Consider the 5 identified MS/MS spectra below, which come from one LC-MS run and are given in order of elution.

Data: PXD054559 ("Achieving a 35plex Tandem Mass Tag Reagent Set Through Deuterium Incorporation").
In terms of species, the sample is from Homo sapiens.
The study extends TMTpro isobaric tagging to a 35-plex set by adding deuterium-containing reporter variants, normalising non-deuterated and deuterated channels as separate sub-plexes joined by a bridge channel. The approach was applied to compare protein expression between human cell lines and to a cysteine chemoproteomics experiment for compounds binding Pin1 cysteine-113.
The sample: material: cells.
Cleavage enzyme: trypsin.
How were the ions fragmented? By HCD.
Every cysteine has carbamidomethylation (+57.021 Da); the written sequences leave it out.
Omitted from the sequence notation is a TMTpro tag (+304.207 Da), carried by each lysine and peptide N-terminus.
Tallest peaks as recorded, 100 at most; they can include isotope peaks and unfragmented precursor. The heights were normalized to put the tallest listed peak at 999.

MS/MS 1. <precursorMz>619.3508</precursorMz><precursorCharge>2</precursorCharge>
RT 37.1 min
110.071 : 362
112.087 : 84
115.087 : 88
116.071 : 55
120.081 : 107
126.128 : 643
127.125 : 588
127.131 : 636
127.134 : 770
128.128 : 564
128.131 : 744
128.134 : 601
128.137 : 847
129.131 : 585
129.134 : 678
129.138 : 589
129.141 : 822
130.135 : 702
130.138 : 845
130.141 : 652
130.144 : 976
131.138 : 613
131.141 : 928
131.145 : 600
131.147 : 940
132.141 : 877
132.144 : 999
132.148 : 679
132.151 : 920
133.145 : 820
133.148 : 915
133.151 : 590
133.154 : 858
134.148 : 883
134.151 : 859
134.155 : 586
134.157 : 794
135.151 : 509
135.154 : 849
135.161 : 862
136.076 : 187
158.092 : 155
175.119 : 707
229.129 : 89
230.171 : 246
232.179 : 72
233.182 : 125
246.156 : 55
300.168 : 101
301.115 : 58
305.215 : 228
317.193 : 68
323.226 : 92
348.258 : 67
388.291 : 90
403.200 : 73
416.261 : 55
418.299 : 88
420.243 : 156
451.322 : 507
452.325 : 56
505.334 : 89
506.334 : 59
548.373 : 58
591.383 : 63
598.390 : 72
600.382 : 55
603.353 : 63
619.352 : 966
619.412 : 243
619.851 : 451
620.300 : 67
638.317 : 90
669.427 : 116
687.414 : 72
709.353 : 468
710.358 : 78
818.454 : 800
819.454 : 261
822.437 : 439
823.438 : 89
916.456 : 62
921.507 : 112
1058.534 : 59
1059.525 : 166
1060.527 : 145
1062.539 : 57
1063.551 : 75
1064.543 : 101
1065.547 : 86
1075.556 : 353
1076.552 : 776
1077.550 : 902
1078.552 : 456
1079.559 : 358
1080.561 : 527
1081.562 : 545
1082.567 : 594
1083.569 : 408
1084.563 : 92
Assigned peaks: 175.119 y1 +R, 246.156 y2 +A, 317.193 y3 +A, 416.261 y4 +V, 600.382 y6 +AL, 687.414 y7 +S, 818.454 y8 +M, 420.243 b1 +D, 638.317 b3 +MS, 709.353 b4 +A, 822.437 b5 +L, 921.507 b6 +V, 158.092 y1-17, 229.129 y2-17, 300.168 y3-17, 619.352 parent^2, 403.200 MSAL internal, 112.087 imm(R-17), 305.215 intact tag, 126.128 reporter, 127.125 reporter, 127.131 reporter, 127.134 reporter, 128.128 reporter, 128.131 reporter, 128.134 reporter, 128.137 reporter, 129.131 reporter, 129.134 reporter, 129.138 reporter, 129.141 reporter, 130.135 reporter, 130.138 reporter, 130.141 reporter, 130.144 reporter, 131.138 reporter, 131.141 reporter, 131.145 reporter, 131.147 reporter, 132.141 reporter, 132.144 reporter, 132.148 reporter, 132.151 reporter, 133.145 reporter, 133.148 reporter, 133.151 reporter, 133.154 reporter, 134.148 reporter, 134.151 reporter, 134.155 reporter, 134.157 reporter, 135.151 reporter, 135.154 reporter, 135.161 reporter, 619.851 parent^2 M+1, 710.358 b4 M+1, 819.454 y8 M+1, 823.438 b5 M+1
ID: DMSALVAAR, 0.99
Cleavages seen: 8 of 8; Source protein: DNA (cytosine-5)-methyltransferase 1 (DNMT1, P26358)

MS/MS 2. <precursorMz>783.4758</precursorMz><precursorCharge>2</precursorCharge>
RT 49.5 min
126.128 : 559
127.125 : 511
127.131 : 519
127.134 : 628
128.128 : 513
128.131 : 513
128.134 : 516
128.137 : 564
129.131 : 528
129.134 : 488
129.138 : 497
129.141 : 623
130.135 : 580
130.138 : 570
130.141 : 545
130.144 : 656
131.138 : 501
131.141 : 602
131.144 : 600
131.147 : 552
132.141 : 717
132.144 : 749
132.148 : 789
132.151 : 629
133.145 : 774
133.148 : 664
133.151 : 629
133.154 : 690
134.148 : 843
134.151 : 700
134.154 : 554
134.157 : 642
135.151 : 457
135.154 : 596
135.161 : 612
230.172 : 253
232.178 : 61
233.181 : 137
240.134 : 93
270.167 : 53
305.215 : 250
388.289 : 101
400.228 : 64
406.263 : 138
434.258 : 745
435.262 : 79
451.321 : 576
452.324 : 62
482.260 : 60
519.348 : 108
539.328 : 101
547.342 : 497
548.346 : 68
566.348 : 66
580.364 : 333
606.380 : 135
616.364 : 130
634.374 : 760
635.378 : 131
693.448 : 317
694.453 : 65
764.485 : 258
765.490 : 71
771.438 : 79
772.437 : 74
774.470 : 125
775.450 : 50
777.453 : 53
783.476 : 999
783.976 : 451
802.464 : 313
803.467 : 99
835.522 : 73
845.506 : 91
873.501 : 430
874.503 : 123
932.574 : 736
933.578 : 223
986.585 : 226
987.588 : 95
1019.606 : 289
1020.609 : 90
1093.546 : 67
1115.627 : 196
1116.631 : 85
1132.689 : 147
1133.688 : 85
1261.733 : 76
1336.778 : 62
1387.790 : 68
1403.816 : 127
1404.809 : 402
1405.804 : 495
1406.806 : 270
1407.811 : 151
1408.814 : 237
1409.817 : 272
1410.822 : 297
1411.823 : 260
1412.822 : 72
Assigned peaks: 451.321 y1 +K, 580.364 y2 +E, 693.448 y3 +L, 764.485 y4 +A, 835.522 y5 +A, 932.574 y6 +P, 1019.606 y7 +S, 1132.689 y8 +L, 434.258 b1 +E, 547.342 b2 +L, 634.374 b3 +S, 802.464 b5 +PA, 873.501 b6 +A, 986.585 b7 +L, 1115.627 b8 +E, 616.364 b3-18, 406.263 a1, 519.348 a2, 606.380 a3, 845.506 a6, 774.470 parent-18^2, 783.476 parent^2, 240.134 PAA internal, 482.260 PAALE internal, 305.215 intact tag, 126.128 reporter, 127.125 reporter, 127.131 reporter, 127.134 reporter, 128.128 reporter, 128.131 reporter, 128.134 reporter, 128.137 reporter, 129.131 reporter, 129.134 reporter, 129.138 reporter, 129.141 reporter, 130.135 reporter, 130.138 reporter, 130.141 reporter, 130.144 reporter, 131.138 reporter, 131.141 reporter, 131.144 reporter, 131.147 reporter, 132.141 reporter, 132.144 reporter, 132.148 reporter, 132.151 reporter, 133.145 reporter, 133.148 reporter, 133.151 reporter, 133.154 reporter, 134.148 reporter, 134.151 reporter, 134.154 reporter, 134.157 reporter, 135.151 reporter, 135.154 reporter, 135.161 reporter, 435.262 b1 M+1, 452.324 y1 M+1, 548.346 b2 M+1, 635.378 b3 M+1, 694.453 y3 M+1, 765.490 y4 M+1, 783.976 parent^2 M+1, 803.467 b5 M+1, 874.503 b6 M+1, 933.578 y6 M+1, 987.588 b7 M+1, 1020.609 y7 M+1, 1116.631 b8 M+1, 1133.688 y8 M+1
ID: ELSPAALEK, 0.99
Cleavages seen: 8 of 8; Source protein: Surfeit locus protein 6 (SURF6, O75683)

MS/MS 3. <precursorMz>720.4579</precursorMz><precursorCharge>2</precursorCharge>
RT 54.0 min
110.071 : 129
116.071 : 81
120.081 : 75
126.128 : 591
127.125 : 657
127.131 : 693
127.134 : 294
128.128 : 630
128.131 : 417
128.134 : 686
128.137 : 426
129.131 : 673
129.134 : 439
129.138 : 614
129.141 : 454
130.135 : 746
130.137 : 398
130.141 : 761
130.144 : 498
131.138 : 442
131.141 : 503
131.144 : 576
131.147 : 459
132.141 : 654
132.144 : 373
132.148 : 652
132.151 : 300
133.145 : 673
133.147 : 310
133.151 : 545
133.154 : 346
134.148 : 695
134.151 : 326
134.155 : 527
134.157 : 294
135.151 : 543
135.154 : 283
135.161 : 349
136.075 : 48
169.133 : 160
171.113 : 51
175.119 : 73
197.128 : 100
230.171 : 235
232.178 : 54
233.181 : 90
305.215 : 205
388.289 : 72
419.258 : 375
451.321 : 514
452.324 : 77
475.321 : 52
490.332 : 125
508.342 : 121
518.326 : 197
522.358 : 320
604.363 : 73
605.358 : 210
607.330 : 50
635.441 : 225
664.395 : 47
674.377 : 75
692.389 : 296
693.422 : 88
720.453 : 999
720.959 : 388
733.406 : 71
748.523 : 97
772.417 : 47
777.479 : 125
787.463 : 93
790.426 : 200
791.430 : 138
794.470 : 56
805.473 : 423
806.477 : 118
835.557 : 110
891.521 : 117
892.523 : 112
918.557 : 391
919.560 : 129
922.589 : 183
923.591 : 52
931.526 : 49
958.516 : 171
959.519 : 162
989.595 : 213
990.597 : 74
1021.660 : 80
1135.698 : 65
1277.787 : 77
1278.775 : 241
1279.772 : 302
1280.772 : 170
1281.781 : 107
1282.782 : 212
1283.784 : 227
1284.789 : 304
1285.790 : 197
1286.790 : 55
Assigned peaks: 451.321 y1 +K, 522.358 y2 +A, 635.441 y3 +L, 748.523 y4 +L, 835.557 y5 +S, 922.589 y6 +S, 1021.660 y7 +V, 419.258 b1 +N, 518.326 b2 +V, 605.358 b3 +S, 692.389 b4 +S, 805.473 b5 +L, 918.557 b6 +L, 989.595 b7 +A, 674.377 b4-18, 787.463 b5-18, 490.332 a2, 664.395 a4, 777.479 a5, 720.453 parent^2, 305.215 intact tag, 126.128 reporter, 127.125 reporter, 127.131 reporter, 127.134 reporter, 128.128 reporter, 128.131 reporter, 128.134 reporter, 128.137 reporter, 129.131 reporter, 129.134 reporter, 129.138 reporter, 129.141 reporter, 130.135 reporter, 130.137 reporter, 130.141 reporter, 130.144 reporter, 131.138 reporter, 131.141 reporter, 131.144 reporter, 131.147 reporter, 132.141 reporter, 132.144 reporter, 132.148 reporter, 132.151 reporter, 133.145 reporter, 133.147 reporter, 133.151 reporter, 133.154 reporter, 134.148 reporter, 134.151 reporter, 134.155 reporter, 134.157 reporter, 135.151 reporter, 135.154 reporter, 135.161 reporter, 452.324 y1 M+1, 720.959 parent^2 M+1, 806.477 b5 M+1, 919.560 b6 M+1, 923.591 y6 M+1, 990.597 b7 M+1
ID: NVSSLLAK, 0.99
Cleavages seen: 7 of 7; Source protein: Phosphatidylinositol 4-phosphate 3-kinase C2 domain-containing subunit alpha (PIK3C2A, O00443)

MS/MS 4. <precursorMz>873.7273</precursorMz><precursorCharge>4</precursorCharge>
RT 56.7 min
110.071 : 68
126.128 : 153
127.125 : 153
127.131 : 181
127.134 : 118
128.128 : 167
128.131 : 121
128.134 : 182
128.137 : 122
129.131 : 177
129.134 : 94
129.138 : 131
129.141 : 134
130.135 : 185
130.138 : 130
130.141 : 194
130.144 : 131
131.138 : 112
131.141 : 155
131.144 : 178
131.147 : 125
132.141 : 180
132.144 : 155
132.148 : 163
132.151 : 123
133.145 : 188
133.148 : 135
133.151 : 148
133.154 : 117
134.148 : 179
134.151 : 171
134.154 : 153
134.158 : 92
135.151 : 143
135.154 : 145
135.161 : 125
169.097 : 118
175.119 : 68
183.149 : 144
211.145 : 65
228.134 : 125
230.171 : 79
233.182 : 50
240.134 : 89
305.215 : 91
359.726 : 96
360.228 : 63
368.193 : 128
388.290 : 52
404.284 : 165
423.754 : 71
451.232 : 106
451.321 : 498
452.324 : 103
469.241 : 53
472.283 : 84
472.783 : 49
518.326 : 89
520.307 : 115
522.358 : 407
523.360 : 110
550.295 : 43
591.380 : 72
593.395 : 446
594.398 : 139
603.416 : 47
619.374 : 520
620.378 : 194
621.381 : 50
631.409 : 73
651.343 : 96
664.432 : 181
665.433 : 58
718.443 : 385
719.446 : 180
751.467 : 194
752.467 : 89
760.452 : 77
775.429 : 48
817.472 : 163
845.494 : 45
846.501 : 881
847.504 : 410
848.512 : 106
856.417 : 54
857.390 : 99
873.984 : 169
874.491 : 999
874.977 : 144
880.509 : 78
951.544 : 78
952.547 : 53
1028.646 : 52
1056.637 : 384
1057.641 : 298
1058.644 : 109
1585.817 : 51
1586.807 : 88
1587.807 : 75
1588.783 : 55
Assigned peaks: 451.321 y1 +K, 522.358 y2 +A, 593.395 y3 +A, 664.432 y4 +A, 751.467 y5 +S, 880.509 y6 +E, 951.544 y7 +A, 520.307 b3 +GTG, 619.374 b4 +V, 718.443 b5 +V, 846.501 b6 +Q, 1056.637 b8 +PL, 591.380 a4, 1028.646 a8, 169.097 PA internal, 183.149 PL-28 internal, 211.145 PL internal, 228.134 VQ internal, 240.134 PAA internal, 368.193 PAAQ internal, 469.241 PAAQT internal, 305.215 intact tag, 126.128 reporter, 127.125 reporter, 127.131 reporter, 127.134 reporter, 128.128 reporter, 128.131 reporter, 128.134 reporter, 128.137 reporter, 129.131 reporter, 129.134 reporter, 129.138 reporter, 129.141 reporter, 130.135 reporter, 130.138 reporter, 130.141 reporter, 130.144 reporter, 131.138 reporter, 131.141 reporter, 131.144 reporter, 131.147 reporter, 132.141 reporter, 132.144 reporter, 132.148 reporter, 132.151 reporter, 133.145 reporter, 133.148 reporter, 133.151 reporter, 133.154 reporter, 134.148 reporter, 134.151 reporter, 134.154 reporter, 134.158 reporter, 135.151 reporter, 135.154 reporter, 135.161 reporter, 452.324 y1 M+1, 523.360 y2 M+1, 594.398 y3 M+1, 620.378 b4 M+1, 621.381 b4 M+2, 665.433 y4 M+1, 719.446 b5 M+1, 752.467 y5 M+1, 847.504 b6 M+1, 848.512 b6 M+2, 952.547 y7 M+1, 1057.641 b8 M+1, 1058.644 b8 M+2
ID: GTGVVQPLPAAQTVTVSQGSQTEAESAAAK, 0.99
Cleavages seen: 12 of 29; Source protein: Polyhomeotic-like protein 1 (PHC1, P78364)

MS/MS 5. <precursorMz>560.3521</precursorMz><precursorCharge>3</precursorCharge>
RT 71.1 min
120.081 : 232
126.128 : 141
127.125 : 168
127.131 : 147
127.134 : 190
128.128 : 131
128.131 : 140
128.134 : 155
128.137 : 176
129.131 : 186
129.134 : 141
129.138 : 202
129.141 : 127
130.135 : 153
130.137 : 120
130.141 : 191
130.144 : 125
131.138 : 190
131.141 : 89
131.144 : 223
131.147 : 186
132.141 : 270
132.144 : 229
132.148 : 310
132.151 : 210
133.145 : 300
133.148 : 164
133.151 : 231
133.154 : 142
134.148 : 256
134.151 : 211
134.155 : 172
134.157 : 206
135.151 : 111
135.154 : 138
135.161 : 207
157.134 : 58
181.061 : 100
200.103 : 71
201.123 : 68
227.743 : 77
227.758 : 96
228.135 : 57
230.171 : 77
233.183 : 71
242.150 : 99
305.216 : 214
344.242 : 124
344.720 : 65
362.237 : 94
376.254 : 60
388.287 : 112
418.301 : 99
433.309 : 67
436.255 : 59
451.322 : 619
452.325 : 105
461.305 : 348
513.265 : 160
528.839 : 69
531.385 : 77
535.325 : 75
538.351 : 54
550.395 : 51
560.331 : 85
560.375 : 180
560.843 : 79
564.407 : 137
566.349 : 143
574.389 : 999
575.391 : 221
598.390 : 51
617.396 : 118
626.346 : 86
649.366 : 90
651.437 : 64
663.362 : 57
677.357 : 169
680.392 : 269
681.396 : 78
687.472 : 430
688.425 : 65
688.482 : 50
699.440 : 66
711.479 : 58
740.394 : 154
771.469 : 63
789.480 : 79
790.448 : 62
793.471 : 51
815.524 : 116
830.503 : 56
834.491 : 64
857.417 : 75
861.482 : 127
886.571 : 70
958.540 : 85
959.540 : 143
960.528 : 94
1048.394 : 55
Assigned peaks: 451.322 y1 +K, 566.349 y2 +D, 680.392 y3 +N, 793.471 y4 +L, 362.237 b1 +G, 461.305 b2 +V, 574.389 b3 +L, 687.472 b4 +L, 886.571 b6 +QA, 663.362 y3-17, 433.309 a2, 200.103 QA internal, 228.135 LN internal, 242.150 LQ internal, 305.216 intact tag, 126.128 reporter, 127.125 reporter, 127.131 reporter, 127.134 reporter, 128.128 reporter, 128.131 reporter, 128.134 reporter, 128.137 reporter, 129.131 reporter, 129.134 reporter, 129.138 reporter, 129.141 reporter, 130.135 reporter, 130.137 reporter, 130.141 reporter, 130.144 reporter, 131.138 reporter, 131.141 reporter, 131.144 reporter, 131.147 reporter, 132.141 reporter, 132.144 reporter, 132.148 reporter, 132.151 reporter, 133.145 reporter, 133.148 reporter, 133.151 reporter, 133.154 reporter, 134.148 reporter, 134.151 reporter, 134.155 reporter, 134.157 reporter, 135.151 reporter, 135.154 reporter, 135.161 reporter, 452.325 y1 M+1, 575.391 b3 M+1, 681.396 y3 M+1, 688.482 b4 M+1
ID: GVLLQALNDK, 0.99
Cleavages seen: 8 of 9; Source protein: Kinesin-like protein KIF1B (KIF1B, O60333)